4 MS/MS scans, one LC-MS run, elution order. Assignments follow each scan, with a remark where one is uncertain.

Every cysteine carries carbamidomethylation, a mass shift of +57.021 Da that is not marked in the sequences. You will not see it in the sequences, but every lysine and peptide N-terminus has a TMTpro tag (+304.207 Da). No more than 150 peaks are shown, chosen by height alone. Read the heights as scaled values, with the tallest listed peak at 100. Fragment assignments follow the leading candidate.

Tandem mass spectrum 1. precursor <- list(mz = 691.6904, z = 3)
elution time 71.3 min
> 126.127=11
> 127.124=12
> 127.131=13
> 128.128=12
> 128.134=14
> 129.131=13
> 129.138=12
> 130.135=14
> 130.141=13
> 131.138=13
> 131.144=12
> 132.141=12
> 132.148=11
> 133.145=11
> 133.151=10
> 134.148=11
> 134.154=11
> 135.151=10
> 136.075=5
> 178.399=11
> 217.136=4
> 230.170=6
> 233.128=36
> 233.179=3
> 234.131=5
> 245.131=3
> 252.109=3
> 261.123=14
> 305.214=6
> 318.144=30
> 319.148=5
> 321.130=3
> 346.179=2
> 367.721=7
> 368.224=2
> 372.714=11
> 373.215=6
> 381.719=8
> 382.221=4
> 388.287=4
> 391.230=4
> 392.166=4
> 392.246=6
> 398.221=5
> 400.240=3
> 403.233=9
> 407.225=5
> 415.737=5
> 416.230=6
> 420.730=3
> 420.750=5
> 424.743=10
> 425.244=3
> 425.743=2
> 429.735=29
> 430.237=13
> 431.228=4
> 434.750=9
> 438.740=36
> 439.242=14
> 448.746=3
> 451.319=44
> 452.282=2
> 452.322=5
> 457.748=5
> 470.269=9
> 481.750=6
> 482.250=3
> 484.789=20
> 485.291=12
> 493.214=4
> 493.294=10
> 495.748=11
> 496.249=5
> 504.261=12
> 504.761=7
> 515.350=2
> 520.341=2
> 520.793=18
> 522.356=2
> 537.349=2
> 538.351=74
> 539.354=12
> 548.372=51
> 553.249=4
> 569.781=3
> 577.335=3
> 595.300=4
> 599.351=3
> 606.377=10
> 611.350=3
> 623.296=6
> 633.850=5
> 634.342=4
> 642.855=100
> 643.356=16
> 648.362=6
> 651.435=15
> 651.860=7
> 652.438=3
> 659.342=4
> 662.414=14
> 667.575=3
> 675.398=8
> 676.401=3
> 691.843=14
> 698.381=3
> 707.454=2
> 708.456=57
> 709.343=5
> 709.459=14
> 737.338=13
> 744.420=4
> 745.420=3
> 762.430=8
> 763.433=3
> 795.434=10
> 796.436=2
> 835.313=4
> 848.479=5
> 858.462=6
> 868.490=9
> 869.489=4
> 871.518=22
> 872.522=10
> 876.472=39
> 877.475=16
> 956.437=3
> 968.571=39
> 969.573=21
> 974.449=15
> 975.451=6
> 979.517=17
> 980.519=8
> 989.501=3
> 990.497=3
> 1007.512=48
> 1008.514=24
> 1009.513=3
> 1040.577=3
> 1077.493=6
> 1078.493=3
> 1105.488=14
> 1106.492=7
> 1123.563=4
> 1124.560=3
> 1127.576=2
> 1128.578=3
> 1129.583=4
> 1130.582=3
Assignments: [(451.319, "y1 +K"), (538.351, "y2 +S"), (651.435, "y3 +L"), (708.456, "y4 +G"), (871.518, "y5 +Y"), (968.571, "y6 +P"), (484.789, "y6(2+)"), (392.246, "b1 +S"), (493.294, "b2 +T"), (606.377, "b3 +L"), (974.449, "b6 +S[Phospho]SN"), (1105.488, "b7 +M"), (520.341, "y2-H2O"), (675.398, "b4-H3PO4"), (762.430, "b5-H3PO4"), (876.472, "b6-H3PO4"), (956.437, "b6-H2O"), (1007.512, "b7-H3PO4"), (1077.493, "a7"), (318.144, "int PYG"), (392.166, "int MPY"), (431.228, "int PYGL"), (136.075, "imm(Y)"), (305.214, "tag ion"), (126.127, "tag reporter"), (127.124, "tag reporter"), (127.131, "tag reporter"), (128.128, "tag reporter"), (128.134, "tag reporter"), (129.131, "tag reporter"), (129.138, "tag reporter"), (130.135, "tag reporter"), (130.141, "tag reporter"), (131.138, "tag reporter"), (131.144, "tag reporter"), (132.141, "tag reporter"), (132.148, "tag reporter"), (133.145, "tag reporter"), (133.151, "tag reporter"), (134.148, "tag reporter"), (134.154, "tag reporter"), (135.151, "tag reporter"), (319.148, "int PYG isotope"), (452.322, "y1 isotope"), (485.291, "y6(2+) isotope"), (539.354, "y2 isotope"), (652.438, "y3 isotope"), (676.401, "b4-H3PO4 isotope"), (709.459, "y4 isotope"), (763.433, "b5-H3PO4 isotope"), (872.522, "y5 isotope"), (877.475, "b6-H3PO4 isotope"), (969.573, "y6 isotope"), (975.451, "b6 isotope"), (1008.514, "b7-H3PO4 isotope"), (1009.513, "b7-H3PO4 2nd isotope"), (1078.493, "a7 isotope"), (1106.492, "b7 isotope")]
Peptide candidates:
1) STLS[Phospho]SNMPYGLSK | 0.85
2) STLSS[Phospho]NMPYGLSK | 0.15
The site of the modification is ambiguous.
Share of listed intensity explained: 53%

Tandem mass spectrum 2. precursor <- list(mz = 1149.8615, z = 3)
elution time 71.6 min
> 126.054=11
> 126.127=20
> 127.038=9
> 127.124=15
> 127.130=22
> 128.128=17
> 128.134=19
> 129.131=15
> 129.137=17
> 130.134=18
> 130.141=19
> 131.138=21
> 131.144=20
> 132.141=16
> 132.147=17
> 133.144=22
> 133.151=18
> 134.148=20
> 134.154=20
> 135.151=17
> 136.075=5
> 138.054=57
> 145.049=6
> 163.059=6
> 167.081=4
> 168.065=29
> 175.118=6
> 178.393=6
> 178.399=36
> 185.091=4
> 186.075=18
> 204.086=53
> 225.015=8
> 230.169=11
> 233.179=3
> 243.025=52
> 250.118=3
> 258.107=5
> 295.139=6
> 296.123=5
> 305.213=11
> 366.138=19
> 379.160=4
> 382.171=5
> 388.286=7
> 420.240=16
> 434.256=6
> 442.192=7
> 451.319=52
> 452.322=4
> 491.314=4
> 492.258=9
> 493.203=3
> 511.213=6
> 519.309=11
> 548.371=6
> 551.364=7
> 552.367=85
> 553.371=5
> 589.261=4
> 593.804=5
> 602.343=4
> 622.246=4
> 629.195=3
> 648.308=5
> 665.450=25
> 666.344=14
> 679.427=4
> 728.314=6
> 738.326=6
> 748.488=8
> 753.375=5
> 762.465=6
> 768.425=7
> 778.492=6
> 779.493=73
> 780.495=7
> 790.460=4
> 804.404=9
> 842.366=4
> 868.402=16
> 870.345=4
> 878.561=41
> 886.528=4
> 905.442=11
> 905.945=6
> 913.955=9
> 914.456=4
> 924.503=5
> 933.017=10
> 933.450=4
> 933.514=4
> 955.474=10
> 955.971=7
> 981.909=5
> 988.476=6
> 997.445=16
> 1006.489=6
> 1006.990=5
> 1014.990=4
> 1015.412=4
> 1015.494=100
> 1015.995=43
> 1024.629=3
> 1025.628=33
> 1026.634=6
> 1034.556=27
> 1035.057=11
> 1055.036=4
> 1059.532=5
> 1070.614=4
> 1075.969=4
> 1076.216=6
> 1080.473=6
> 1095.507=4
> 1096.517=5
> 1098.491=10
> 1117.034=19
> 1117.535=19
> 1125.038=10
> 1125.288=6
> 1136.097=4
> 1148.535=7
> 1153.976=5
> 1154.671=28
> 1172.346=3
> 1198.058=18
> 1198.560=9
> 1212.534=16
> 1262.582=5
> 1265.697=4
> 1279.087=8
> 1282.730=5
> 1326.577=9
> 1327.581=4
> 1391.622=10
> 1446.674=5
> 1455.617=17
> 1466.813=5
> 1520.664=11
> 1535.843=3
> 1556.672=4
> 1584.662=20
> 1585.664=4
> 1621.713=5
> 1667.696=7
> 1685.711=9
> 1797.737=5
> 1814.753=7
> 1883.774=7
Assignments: [(451.319, "y1 +K"), (552.367, "y2 +T"), (665.450, "y3 +I"), (779.493, "y4 +N"), (878.561, "y5 +V"), (1025.628, "y6 +F"), (1154.671, "y7 +E"), (1282.730, "y8 +Q"), (1466.813, "y10 +PS"), (1391.622, "y21(2+)"), (420.240, "b1 +D"), (519.309, "b2 +V"), (666.344, "b3 +M[Oxidation]"), (753.375, "b4 +S"), (868.402, "b5 +D"), (997.445, "b6 +E"), (1098.491, "b7 +T"), (1212.534, "b8 +N"), (1326.577, "b9 +N"), (1455.617, "b10 +E"), (1584.662, "b11 +E"), (1685.711, "b12 +T"), (1814.753, "b13 +E"), (762.465, "y4-NH3"), (1265.697, "y8-NH3"), (1535.843, "y11-H3PO4"), (768.425, "y11-H3PO4(2+)"), (602.343, "b3-CH4SO"), (804.404, "b5-CH4SO"), (933.450, "b6-CH4SO"), (1080.473, "b7-H2O"), (1148.535, "b8-CH4SO"), (1262.582, "b9-CH4SO"), (1520.664, "b11-CH4SO"), (1621.713, "b12-CH4SO"), (1667.696, "b12-H2O"), (1797.737, "b13-NH3"), (1883.774, "b14-H3PO4"), (491.314, "a2"), (1556.672, "a11"), (167.081, "int PS-H2O"), (185.091, "int PS"), (258.107, "int QE"), (442.192, "int PSQE"), (589.261, "int PSQEF"), (305.213, "tag ion"), (126.127, "tag reporter"), (127.124, "tag reporter"), (127.130, "tag reporter"), (128.128, "tag reporter"), (128.134, "tag reporter"), (129.131, "tag reporter"), (129.137, "tag reporter"), (130.134, "tag reporter"), (130.141, "tag reporter"), (131.138, "tag reporter"), (131.144, "tag reporter"), (132.141, "tag reporter"), (132.147, "tag reporter"), (133.144, "tag reporter"), (133.151, "tag reporter"), (134.148, "tag reporter"), (134.154, "tag reporter"), (135.151, "tag reporter"), (452.322, "y1 isotope"), (553.371, "y2 isotope"), (780.495, "y4 isotope"), (1026.634, "y6 isotope"), (1327.581, "b9 isotope"), (1585.664, "b11 isotope")]
Peptide candidates:
1) DVM[Oxidation]SDETNNEETES[Phospho]PSQEFVNITK | 0.98
Share of listed intensity explained: 54%

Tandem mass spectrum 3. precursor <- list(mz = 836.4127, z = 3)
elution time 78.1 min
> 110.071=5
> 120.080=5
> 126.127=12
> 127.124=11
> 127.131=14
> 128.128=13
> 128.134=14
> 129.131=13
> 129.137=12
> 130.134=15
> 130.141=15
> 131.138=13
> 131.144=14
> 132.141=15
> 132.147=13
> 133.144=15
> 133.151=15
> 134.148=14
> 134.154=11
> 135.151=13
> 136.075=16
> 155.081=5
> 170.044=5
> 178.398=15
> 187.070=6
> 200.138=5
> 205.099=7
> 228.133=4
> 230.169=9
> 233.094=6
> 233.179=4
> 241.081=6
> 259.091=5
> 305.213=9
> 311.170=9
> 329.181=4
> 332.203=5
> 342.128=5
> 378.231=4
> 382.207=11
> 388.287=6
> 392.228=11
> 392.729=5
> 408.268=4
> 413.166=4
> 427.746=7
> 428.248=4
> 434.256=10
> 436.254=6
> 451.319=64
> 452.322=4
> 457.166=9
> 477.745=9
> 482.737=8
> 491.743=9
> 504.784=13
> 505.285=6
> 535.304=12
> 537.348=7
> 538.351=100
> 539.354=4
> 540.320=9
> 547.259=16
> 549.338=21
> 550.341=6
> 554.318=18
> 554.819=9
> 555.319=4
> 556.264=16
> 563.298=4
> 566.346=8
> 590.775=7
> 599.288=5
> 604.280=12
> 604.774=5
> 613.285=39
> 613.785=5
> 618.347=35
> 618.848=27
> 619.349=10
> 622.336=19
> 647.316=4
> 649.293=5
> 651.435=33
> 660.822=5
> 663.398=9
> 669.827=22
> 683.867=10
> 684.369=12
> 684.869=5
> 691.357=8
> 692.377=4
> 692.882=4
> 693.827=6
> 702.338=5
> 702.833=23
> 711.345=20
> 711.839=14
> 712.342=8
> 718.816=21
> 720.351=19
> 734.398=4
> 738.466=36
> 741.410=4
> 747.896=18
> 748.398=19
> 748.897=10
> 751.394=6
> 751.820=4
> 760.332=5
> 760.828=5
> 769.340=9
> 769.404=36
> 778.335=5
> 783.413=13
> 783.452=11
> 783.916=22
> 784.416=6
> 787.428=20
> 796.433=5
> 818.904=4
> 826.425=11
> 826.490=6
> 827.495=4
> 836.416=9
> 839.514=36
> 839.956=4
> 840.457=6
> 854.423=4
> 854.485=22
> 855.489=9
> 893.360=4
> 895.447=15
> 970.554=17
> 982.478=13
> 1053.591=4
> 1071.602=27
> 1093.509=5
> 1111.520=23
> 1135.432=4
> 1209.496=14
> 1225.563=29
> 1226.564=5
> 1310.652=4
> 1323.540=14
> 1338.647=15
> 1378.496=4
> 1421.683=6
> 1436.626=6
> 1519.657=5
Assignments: [(451.319, "y1 +K"), (538.351, "y2 +S"), (651.435, "y3 +L"), (738.466, "y4 +S"), (839.514, "y5 +T"), (970.554, "y6 +M"), (1071.602, "y7 +T"), (434.256, "b1 +E"), (535.304, "b2 +T"), (622.336, "b3 +S"), (769.404, "b4 +F"), (826.425, "b5 +G"), (1209.496, "b8 +S[Phospho]SE"), (1323.540, "b9 +N"), (1436.626, "b10 +I"), (1053.591, "y7-H2O"), (751.394, "b4-H2O"), (895.447, "b6-H3PO4"), (982.478, "b7-H3PO4"), (1111.520, "b8-H3PO4"), (1225.563, "b9-H3PO4"), (1338.647, "b10-H3PO4"), (1519.657, "b11-H2O"), (741.410, "a4"), (836.416, "precursor(3+)"), (200.138, "int NI-CO"), (205.099, "int TM-CO"), (228.133, "int NI"), (233.094, "int TM"), (311.170, "int NIT-H2O"), (329.181, "int NIT"), (120.080, "imm(F)"), (305.213, "tag ion"), (126.127, "tag reporter"), (127.124, "tag reporter"), (127.131, "tag reporter"), (128.128, "tag reporter"), (128.134, "tag reporter"), (129.131, "tag reporter"), (129.137, "tag reporter"), (130.134, "tag reporter"), (130.141, "tag reporter"), (131.138, "tag reporter"), (131.144, "tag reporter"), (132.141, "tag reporter"), (132.147, "tag reporter"), (133.144, "tag reporter"), (133.151, "tag reporter"), (134.148, "tag reporter"), (134.154, "tag reporter"), (135.151, "tag reporter"), (452.322, "y1 isotope"), (539.354, "y2 isotope"), (1226.564, "b9-H3PO4 isotope")]
Peptide candidates:
1) ETSFGS[Phospho]SENITMTSLSK | 0.75
2) ETSFGSS[Phospho]ENITMTSLSK | 0.25
The site of the modification is ambiguous.

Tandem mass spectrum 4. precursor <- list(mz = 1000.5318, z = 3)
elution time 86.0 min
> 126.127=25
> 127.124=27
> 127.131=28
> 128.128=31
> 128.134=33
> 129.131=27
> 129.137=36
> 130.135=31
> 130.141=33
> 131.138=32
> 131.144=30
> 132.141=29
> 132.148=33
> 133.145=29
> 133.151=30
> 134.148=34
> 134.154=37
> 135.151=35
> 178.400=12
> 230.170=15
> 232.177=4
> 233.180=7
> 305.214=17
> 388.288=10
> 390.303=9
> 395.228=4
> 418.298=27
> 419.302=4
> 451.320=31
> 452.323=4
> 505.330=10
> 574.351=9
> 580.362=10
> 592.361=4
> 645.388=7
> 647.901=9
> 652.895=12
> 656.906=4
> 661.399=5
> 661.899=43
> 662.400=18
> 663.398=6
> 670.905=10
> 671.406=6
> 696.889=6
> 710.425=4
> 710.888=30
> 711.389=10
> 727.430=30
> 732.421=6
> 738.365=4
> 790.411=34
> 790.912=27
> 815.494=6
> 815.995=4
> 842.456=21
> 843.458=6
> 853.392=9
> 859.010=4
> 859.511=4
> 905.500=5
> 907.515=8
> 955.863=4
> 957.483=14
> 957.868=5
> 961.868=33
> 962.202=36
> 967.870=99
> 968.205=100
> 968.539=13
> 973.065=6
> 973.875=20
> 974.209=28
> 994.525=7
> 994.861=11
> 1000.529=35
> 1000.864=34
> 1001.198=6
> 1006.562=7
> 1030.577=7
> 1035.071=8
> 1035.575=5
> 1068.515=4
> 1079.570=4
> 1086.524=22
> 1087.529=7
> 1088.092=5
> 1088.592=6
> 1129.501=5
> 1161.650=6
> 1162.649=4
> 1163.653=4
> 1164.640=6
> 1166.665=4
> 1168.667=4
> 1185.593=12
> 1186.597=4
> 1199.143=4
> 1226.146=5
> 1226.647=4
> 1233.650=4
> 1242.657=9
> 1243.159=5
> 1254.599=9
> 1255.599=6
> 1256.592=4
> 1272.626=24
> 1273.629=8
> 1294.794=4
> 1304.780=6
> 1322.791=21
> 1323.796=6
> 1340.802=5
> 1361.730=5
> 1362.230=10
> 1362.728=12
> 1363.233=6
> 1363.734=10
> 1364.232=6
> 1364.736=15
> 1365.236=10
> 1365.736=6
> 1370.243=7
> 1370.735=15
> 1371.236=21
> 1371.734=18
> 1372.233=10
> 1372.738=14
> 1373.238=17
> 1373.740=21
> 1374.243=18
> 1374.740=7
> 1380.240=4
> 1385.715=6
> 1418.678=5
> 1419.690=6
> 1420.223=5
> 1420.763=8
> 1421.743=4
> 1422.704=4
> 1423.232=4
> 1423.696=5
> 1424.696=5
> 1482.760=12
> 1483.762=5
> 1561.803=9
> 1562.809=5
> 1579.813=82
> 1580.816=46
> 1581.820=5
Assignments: [(451.320, "y1 +K"), (580.362, "y2 +E"), (727.430, "y3 +F"), (842.456, "y4 +D"), (957.483, "y5 +D"), (1086.524, "y6 +E"), (1185.593, "y7 +V"), (1272.626, "y8 +S"), (1385.715, "y9 +L"), (1482.760, "y10 +P"), (1579.813, "y11 +P"), (790.411, "y11(2+)"), (1006.562, "y12(2+) +K"), (1035.071, "y13(2+) +G"), (418.298, "b1 +L"), (505.330, "b2 +S"), (592.361, "b3 +S"), (1420.763, "b8"), (710.888, "b8(2+)"), (1079.570, "b15(2+)"), (1068.515, "y6-H2O"), (1561.803, "y11-H2O"), (1199.143, "y17-H3PO4(2+)"), (1242.657, "y18-H3PO4(2+)"), (574.351, "b3-H2O"), (645.388, "b4-H2O"), (732.421, "b5-H3PO4"), (1322.791, "b8-H3PO4"), (661.899, "b8-H3PO4(2+)"), (710.425, "b9-H3PO4(2+)"), (815.494, "b11-H3PO4(2+)"), (859.010, "b12-H3PO4(2+)"), (973.065, "b14-H3PO4(2+)"), (1030.577, "b15-H3PO4(2+)"), (1088.092, "b16-H3PO4(2+)"), (1226.146, "b18-H3PO4(2+)"), (390.303, "a1"), (967.870, "precursor-H3PO4(3+)"), (994.525, "precursor-H2O(3+)"), (1000.529, "precursor(3+)"), (395.228, "int PPLS"), (305.214, "tag ion"), (126.127, "tag reporter"), (127.124, "tag reporter"), (127.131, "tag reporter"), (128.128, "tag reporter"), (128.134, "tag reporter"), (129.131, "tag reporter"), (129.137, "tag reporter"), (130.135, "tag reporter"), (130.141, "tag reporter"), (131.138, "tag reporter"), (131.144, "tag reporter"), (132.141, "tag reporter"), (132.148, "tag reporter"), (133.145, "tag reporter"), (133.151, "tag reporter"), (134.148, "tag reporter"), (134.154, "tag reporter"), (135.151, "tag reporter"), (419.302, "b1 isotope"), (452.323, "y1 isotope"), (662.400, "b8-H3PO4(2+) isotope"), (711.389, "b8(2+) isotope"), (790.912, "y11(2+) isotope"), (815.995, "b11-H3PO4(2+) isotope"), (843.458, "y4 isotope"), (859.511, "b12-H3PO4(2+) isotope"), (968.205, "precursor-H3PO4(3+) isotope"), (968.539, "precursor-H3PO4(3+) 2nd isotope"), (994.861, "precursor-H2O(3+) isotope"), (1000.864, "precursor(3+) isotope"), (1001.198, "precursor(3+) 2nd isotope"), (1035.575, "y13(2+) isotope"), (1087.529, "y6 isotope"), (1088.592, "b16-H3PO4(2+) isotope"), (1186.597, "y7 isotope"), (1226.647, "b18-H3PO4(2+) isotope"), (1243.159, "y18-H3PO4(2+) isotope"), (1273.629, "y8 isotope"), (1323.796, "b8-H3PO4 isotope"), (1483.762, "y10 isotope"), (1562.809, "y11-H2O isotope"), (1580.816, "y11 isotope"), (1581.820, "y11 2nd isotope")]
Peptide candidates:
1) LSSAS[Phospho]TGKPPLSVEDDFEK | 0.60
2) LSS[Phospho]ASTGKPPLSVEDDFEK | 0.35
The site of the modification is ambiguous.

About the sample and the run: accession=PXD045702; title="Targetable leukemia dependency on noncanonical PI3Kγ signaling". The biological material was derived from Homo sapiens. Digest: trypsin. Data were collected with HCD fragmentation on Orbitrap Fusion Lumos.